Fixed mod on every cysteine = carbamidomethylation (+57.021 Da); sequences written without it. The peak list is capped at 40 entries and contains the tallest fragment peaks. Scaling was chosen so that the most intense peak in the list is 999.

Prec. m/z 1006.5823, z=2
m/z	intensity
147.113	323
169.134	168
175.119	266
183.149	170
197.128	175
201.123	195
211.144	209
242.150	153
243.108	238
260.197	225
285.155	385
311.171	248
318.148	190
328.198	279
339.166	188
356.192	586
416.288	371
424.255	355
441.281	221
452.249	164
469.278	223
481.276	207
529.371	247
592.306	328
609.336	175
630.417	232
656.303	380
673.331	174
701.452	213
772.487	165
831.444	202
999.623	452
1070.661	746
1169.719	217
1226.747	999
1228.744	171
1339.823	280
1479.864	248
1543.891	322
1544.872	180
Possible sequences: {"LGNALGM(+15.99)IGVAGGLAATLGVLK": "99%"}
PTMs: oxidation on M7 | Chemical formula: C89H158N24O26S | Monoisotopic mass: 2011.1500 Da | Intensity explained: 72% | Cleavages seen: 15 of 21 | Neutral mass: 2011.150 Da | Order taken from the database: L1-N3, G6-M7, G12-L14, G19-V20
Fragment ions:
* 147.113 = y1
* 242.150 = internal ALG
* 243.108 = internal GNA
* 260.197 = y2
* 285.155 = b3
* 318.148 = internal LGM(+15.99)
* 328.198 = a4
* 339.166 = b4-NH3
* 356.192 = b4
* 416.288 = y4
* 441.281 = a5
* 452.249 = b5-NH3
* 469.278 = b5
* 529.371 = y5
* 609.336 = b7-CH4SO
* 630.417 = y6
* 656.303 = b7-NH3
* 673.331 = b7
* 701.452 = y7
* 772.487 = y8
* 999.623 = y11
* 1070.661 = y12
* 1169.719 = y13
* 1226.747 = y14
* 1339.823 = y15
* 1543.891 = y17

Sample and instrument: Sample from Homo sapiens. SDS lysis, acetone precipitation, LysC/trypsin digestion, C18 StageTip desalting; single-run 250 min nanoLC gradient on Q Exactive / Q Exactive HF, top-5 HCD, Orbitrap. Conditions of this sample: material: cell line; strain: OVSAHO. Digest: trypsin. The fragmentation method was HCD.